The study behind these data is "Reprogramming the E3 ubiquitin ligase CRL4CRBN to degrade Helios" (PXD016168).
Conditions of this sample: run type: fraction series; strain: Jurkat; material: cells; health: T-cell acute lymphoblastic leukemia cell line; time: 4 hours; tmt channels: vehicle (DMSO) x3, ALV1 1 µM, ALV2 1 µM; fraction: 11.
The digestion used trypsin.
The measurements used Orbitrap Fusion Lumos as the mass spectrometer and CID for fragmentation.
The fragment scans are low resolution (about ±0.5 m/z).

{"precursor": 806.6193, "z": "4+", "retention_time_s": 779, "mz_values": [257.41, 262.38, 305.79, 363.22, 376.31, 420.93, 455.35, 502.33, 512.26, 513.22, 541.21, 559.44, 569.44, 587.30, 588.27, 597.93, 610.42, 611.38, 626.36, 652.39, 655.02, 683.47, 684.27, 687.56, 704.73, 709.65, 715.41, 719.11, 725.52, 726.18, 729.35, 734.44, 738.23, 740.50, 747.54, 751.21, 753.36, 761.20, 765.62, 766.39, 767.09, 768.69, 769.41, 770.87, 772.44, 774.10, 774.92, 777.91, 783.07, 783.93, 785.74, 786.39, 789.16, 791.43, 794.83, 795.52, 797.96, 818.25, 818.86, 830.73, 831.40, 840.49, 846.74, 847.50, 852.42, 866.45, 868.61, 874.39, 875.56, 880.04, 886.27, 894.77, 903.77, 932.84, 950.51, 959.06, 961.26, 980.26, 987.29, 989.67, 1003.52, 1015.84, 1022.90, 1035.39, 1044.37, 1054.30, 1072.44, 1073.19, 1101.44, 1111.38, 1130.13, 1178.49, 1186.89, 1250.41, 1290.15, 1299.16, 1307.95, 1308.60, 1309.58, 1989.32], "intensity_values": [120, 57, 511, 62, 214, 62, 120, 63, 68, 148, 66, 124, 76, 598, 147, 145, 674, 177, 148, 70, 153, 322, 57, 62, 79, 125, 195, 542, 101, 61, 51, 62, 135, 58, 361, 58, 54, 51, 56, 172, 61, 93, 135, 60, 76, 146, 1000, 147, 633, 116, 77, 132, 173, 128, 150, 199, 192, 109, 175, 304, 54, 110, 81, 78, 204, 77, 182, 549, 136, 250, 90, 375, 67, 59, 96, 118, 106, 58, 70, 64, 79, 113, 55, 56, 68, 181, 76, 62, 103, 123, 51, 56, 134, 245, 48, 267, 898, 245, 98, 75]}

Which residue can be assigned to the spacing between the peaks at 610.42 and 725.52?
The residue mass of aspartate (D) is 115.03, which matches the gap of 115.10.

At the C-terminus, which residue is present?
It is lysine (K).

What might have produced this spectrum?
[TMT6plex]-NAGDQHGGGGGGGGGAGAAGGGGGGENYDDPHK[TMT6plex]
P(correct): 99%

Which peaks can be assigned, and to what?
m/z 257.41: y2²⁺
m/z 305.79: y3²⁺
m/z 363.22: y4²⁺
m/z 376.31: y1
m/z 420.93: y5²⁺
m/z 455.35: b7²⁺ or b3-NH3
m/z 502.33: y6²⁺
m/z 512.26: b9²⁺
m/z 513.22: y2
m/z 559.44: y7²⁺
m/z 587.30: b4
m/z 588.27: b4 isotope
m/z 597.93: b12²⁺
m/z 610.42: y3
m/z 611.38: y3 isotope
m/z 626.36: b13²⁺
m/z 655.02: b14²⁺
m/z 683.47: b15²⁺
m/z 715.41: b5
m/z 719.11: b16²⁺
m/z 725.52: y4
m/z 734.44: y24³⁺
m/z 747.54: b17²⁺
m/z 766.39: y13²⁺ or y26-H2O³⁺
m/z 772.44: y26³⁺
m/z 774.10: b18-H2O²⁺
m/z 783.07: b18²⁺
m/z 791.43: y27³⁺
m/z 794.83: y14²⁺
m/z 818.86: b19²⁺
m/z 830.73: y15²⁺
m/z 840.49: y5
m/z 846.74: b20²⁺
m/z 852.42: b6
m/z 880.04: y29³⁺
m/z 894.77: y17²⁺
m/z 989.67: b25²⁺
m/z 1003.52: y6
m/z 1015.84: y21²⁺
m/z 1054.30: b26²⁺
m/z 1072.44: y23²⁺
m/z 1101.44: y24²⁺
m/z 1111.38: b27²⁺
m/z 1186.89: y27²⁺
m/z 1250.41: b29²⁺
m/z 1307.95: b30²⁺
m/z 1308.60: b14
m/z 1309.58: b14 isotope

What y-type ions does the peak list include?
y1, y2, y3, y4, y5, y6, y7, y14, y15, y17, y21, y23, y24, y26, y27 and y29.